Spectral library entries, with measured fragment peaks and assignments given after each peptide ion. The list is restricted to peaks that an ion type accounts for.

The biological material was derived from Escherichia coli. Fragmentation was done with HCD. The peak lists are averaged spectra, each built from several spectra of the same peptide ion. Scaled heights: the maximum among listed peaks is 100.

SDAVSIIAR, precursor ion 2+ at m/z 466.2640
175.071 10.7 = a2;
175.119 32.0 = y1;
203.066 38.3 = b2;
274.103 51.0 = b3;
359.241 10.0 = y3;
559.356 100.0 = y5;
658.424 30.0 = y6;
729.460 30.1 = y7
Chance of being right: 0.99